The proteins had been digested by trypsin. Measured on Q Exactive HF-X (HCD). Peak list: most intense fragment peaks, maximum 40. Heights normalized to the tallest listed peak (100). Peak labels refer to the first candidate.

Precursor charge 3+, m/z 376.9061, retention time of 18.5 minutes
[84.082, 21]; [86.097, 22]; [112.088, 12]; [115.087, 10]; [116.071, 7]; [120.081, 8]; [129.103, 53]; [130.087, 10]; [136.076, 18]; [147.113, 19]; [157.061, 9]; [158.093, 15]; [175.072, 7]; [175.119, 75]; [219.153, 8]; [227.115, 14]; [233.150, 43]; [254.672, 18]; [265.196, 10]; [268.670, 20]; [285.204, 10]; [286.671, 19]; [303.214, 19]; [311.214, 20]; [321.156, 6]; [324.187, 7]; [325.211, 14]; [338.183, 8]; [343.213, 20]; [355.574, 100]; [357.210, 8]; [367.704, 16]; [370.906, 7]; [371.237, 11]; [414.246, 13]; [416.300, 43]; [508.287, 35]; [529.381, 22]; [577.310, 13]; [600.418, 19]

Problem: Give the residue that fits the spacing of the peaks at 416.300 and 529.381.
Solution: The residue mass of leucine or isoleucine (L/I) is 113.084, which matches the gap of 113.081.

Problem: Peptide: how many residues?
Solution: It contains 9 residues.

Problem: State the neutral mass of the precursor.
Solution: The m/z less the proton mass (1.00728), all multiplied by 3, is 1127.696 Da.

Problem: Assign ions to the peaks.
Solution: precursor-CH4SO+++ at 355.57; y1 at 175.12; y3 at 416.30; y4 at 529.38; imm L/I at 86.10; imm K-NH3 at 84.08; y2 at 303.21; y5 at 600.42; y1-NH3 at 158.09; y7-NH3++ at 414.25; imm R-NH3 at 112.09; y4++ at 265.20; b2 at 285.20; b6++ at 357.21; precursor-H2O+++ at 370.91

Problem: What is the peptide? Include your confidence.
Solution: RKPM(ox)ALIKR
Conf.: almost certain

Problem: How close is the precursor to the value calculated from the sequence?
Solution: The expected m/z is 376.9060, making the error +0.3 ppm.

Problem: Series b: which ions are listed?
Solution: b2 and b6.